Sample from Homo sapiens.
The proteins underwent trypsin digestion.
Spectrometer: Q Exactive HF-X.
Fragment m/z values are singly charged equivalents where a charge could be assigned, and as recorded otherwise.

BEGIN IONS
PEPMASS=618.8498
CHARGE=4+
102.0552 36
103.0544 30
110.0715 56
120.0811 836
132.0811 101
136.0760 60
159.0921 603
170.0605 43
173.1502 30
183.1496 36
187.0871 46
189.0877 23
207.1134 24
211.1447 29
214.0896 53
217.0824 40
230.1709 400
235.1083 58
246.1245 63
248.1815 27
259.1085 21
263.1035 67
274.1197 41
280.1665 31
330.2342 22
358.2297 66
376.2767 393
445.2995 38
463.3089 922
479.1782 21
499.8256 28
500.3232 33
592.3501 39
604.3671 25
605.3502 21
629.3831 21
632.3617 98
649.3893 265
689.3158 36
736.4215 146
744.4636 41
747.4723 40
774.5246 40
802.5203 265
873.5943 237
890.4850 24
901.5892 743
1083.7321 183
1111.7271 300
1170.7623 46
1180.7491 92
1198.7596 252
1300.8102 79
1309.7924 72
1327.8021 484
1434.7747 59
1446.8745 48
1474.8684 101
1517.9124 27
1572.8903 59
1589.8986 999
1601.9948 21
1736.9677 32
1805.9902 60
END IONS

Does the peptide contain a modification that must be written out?
Affirmative: a TMT 6/10/11-plex tag on the N-terminus, a TMT 6/10/11-plex tag on K3 and a TMT 6/10/11-plex tag on K15.

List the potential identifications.
1. (tmt)-QSK(tmt)VPLSEFDFSWSK(tmt) (very strong, 99%)

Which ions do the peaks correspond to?
Imm-E (102.0552), Imm-F (120.0811), Imm-W (159.0921), internal-PL-CO (183.1496), internal-SE-CO (189.0877), internal-FS-CO (207.1134), internal-PL (211.1447), internal-SE (217.0824), whole tag (230.1709), internal-FS (235.1083), internal-SW-CO (246.1245), internal-FD (263.1035), internal-SW (274.1197), a1+ (330.2342), b1+ (358.2297), y1+ (376.2767), y2-H2O+ (445.2995), y2+ (463.3089), internal-SEFD (479.1782), b5++ (499.8256), b5++ isotope (500.3232), y3-NH3+ (632.3617), y3+ (649.3893), internal-PLSEFD (689.3158), y4+ (736.4215), a3+ (774.5246), b3+ (802.5203), a4+ (873.5943), b4+ (901.5892), a6+ (1083.7321), b6+ (1111.7271), a7+ (1170.7623), b7-H2O+ (1180.7491), b7+ (1198.7596), b8-H2O+ (1309.7924), b8+ (1327.8021), a9+ (1446.8745), b9+ (1474.8684), b10+ (1589.8986), b11+ (1736.9677), b12-H2O+ (1805.9902)

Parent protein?
ATP-dependent RNA helicase DDX18 (DDX18, Q9NVP1), residues 543 to 557.